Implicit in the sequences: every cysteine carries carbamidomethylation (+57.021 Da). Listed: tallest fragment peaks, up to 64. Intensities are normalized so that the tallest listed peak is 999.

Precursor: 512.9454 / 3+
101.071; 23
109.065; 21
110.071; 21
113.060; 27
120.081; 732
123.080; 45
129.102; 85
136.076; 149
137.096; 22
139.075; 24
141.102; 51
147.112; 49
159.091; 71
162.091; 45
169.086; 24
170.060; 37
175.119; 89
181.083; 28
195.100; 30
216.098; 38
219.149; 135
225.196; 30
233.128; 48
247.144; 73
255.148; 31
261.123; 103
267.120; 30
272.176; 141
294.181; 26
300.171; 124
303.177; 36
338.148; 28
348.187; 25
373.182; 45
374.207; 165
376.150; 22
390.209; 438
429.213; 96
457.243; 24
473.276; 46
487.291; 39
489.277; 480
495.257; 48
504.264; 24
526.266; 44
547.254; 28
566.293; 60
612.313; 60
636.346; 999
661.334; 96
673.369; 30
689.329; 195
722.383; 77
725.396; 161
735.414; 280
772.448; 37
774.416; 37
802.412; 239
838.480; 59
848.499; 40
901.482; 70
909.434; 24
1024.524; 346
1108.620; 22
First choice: IWEPYLVFVSQR - secure
Molecular formula: C75H109N17O18 | Theoretical neutral mass: 1535.8136 Da | Precursor mass error: +0.5 ppm | Share of listed intensity explained: 75%
Peaks accounted for: Imm-Q (101.071), Imm-F (120.081), Imm-Y (136.076), Imm-W (159.091), y1 (175.119), int. SQ (216.098), int. VF-CO (219.149), int. PY-CO (233.128), int. VF (247.144), int. PY (261.123), a2 (272.176), b2 (300.171), y2 (303.177), y3-NH3 (373.182), int. PYL (374.207), y3 (390.209), b3 (429.213), int. PYLV (473.276), y4 (489.277), b4 (526.266), y5 (636.346), a5 (661.334), b5 (689.329), y6 (735.414), a6 (774.416), b6 (802.412), y7 (848.499), b7 (901.482), y9 (1108.620)

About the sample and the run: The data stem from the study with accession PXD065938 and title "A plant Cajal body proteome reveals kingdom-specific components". This sample is of Nicotiana benthamiana origin. The sample: material: leaf nuclear fractions and isolated Cajal bodies; extract: fluorescence-activated sorted nuclei and particles, crosslink reversed; method: label-free, Orbitrap Exploris 480, top20 HCD; pooled peak list. Proteins were subjected to digestion with trypsin. Note that fragments of known charge are reported as if singly charged.